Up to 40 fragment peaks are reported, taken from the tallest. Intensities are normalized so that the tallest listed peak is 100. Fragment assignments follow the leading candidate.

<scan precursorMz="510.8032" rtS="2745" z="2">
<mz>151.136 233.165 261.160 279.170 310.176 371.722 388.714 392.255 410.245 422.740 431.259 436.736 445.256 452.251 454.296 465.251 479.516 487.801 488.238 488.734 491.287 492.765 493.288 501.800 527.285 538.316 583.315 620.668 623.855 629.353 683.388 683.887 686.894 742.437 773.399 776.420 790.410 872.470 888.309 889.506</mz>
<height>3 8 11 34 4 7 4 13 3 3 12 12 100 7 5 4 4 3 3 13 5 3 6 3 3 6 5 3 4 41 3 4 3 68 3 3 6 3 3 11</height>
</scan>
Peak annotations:
279.170: y2 +FL
392.255: y3 +I
629.353: b6
742.437: b7 +I
371.722: b7^2
889.506: b8 +F
445.256: b8^2
261.160: y2-H2O
501.800: prec-H2O^2
Peptide candidates:
1) ALHHAVIFL (prob. 90%)
Mods: none | Chemical formula: C50H77N13O10 | Calculated mass: 1019.5916 Da | Intensity explained: 65% | From protein: Endoplasmic reticulum metallopeptidase 1 (ERMP1, Q7Z2K6) | Organism: Homo sapiens | Observed mass: 1019.592 Da | Order not fixed by the main ion series: A1-V6

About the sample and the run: This sample is of Homo sapiens origin. The peptides were analyzed without enzymatic digestion. Fragmentation by CID.